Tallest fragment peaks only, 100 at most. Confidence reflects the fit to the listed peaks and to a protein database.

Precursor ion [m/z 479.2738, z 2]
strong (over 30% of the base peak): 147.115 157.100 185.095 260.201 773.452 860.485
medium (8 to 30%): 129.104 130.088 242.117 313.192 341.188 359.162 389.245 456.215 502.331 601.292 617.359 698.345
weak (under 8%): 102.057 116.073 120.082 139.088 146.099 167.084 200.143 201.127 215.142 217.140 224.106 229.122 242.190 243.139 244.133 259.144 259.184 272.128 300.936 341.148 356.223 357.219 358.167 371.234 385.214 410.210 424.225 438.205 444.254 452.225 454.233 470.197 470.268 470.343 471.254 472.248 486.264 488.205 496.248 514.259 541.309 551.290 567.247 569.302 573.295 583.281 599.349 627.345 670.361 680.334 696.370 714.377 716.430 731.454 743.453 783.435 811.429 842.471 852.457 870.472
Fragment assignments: 102.06 immonium E | 129.10 y(1)-H2O | 130.09 y(1)-NH3 | 147.12 y(1) | 157.10 a(2) | 167.08 b(2)-H2O | 185.10 b(2) | 201.13 int. DI-CO | 215.14 int. IE-CO | 224.11 b(3)-H2O | 229.12 int. DI | 242.12 b(3) | 242.19 y(2)-H2O | 243.14 int. IE | 244.13 int. SGV | 260.20 y(2) | 272.13 int. GVD | 313.19 a(4) | 341.19 b(4) | 356.22 int. IEI | 358.17 int. DIE | 359.16 int. SGVD | 371.23 y(3)-H2O | 385.21 int. GVDI | 389.25 y(3) | 438.21 b(5)-H2O | 456.22 b(5) | 470.27 precursor-H2O^2 | 471.25 int. DIEI | 502.33 y(4) | 541.31 a(6) | 551.29 b(6)-H2O | 569.30 b(6) | 599.35 y(5)-H2O | 617.36 y(5) | 680.33 b(7)-H2O | 698.35 b(7) | 716.43 y(6) | 773.45 y(7) | 783.44 a(8) | 811.43 b(8) | 842.47 y(8)-H2O | 860.49 y(8)
Candidate sequences:
1) PSGVDIEIK | 99%
Elemental formula: C42H72N10O15; Monoisotopic mass: 956.5179 Da; Mass error: +15.8 ppm; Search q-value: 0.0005; Termini: one end was not made by the enzyme; Order not shown by the fragments: none

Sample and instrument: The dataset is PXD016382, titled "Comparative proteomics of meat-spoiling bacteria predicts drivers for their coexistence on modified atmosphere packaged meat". Sample details: material: bacterial cells; medium: meat simulation medium; time: exponential growth phase. Enzymatic digestion was performed using trypsin. Fragmentation: HCD; instrument: Q Exactive HF-X.